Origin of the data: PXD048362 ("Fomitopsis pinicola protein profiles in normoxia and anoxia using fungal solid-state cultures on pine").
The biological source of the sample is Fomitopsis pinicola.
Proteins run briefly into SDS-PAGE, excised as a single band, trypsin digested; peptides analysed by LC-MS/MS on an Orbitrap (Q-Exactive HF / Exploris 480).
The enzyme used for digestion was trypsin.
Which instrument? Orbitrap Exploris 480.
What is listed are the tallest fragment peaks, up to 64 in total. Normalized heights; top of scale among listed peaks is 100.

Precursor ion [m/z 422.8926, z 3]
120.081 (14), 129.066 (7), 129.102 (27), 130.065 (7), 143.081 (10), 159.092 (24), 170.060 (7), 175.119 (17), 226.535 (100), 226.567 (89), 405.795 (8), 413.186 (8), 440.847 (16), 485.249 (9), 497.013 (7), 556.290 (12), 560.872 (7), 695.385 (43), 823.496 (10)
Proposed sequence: AAWDKPLFYR (0.99)
Monoisotopic mass: 1265.6557 Da
Mass error: +0.2 ppm
Explained intensity: 28%
Bonds covered: 4 of 9
Measured neutral mass: 1265.656 Da
Marked peaks:
y5 695.385
Imm-W 159.092
y1 175.119
Imm-F 120.081
b2 143.081
y3 485.249